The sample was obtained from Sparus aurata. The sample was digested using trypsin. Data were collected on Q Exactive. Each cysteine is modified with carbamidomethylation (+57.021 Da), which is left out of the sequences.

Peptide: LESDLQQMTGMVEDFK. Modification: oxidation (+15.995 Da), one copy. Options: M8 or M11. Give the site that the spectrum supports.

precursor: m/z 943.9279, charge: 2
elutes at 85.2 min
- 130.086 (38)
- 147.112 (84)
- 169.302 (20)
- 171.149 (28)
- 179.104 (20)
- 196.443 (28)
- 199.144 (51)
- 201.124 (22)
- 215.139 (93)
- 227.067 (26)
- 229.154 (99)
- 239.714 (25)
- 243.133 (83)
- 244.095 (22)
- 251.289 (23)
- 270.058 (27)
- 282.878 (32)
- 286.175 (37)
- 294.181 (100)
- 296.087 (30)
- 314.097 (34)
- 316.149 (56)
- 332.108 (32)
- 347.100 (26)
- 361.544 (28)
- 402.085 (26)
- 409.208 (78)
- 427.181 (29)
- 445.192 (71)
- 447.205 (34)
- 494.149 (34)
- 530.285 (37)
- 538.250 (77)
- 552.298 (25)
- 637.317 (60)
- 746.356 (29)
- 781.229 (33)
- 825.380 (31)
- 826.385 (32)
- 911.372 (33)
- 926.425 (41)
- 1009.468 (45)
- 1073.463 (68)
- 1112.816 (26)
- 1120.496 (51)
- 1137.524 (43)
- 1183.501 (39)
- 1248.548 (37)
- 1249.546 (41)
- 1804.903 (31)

So it is M8: LESDLQQM[Oxidation]TGMVEDFK. Fits M8, not M11: y7+ at 825.380 and y8+ at 926.425.

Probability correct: 0.99
Interpreted peaks: y1-NH3+ at 130.086; y1+ at 147.112; a2+ at 215.139; b2+ at 243.133; y2+ at 294.181; int. ESD-H2O at 314.097; int. SDL at 316.149; int. ESD at 332.108; y3+ at 409.208; b4-H2O+ at 427.181; b4+ at 445.192; y4+ at 538.250; y5+ at 637.317; y7+ at 825.380; y7+ M+1 at 826.385; y8+ at 926.425; y9-CH4SO+ at 1009.468; y9+ at 1073.463; y10-CH4SO+ at 1137.524; y10-H2O+ at 1183.501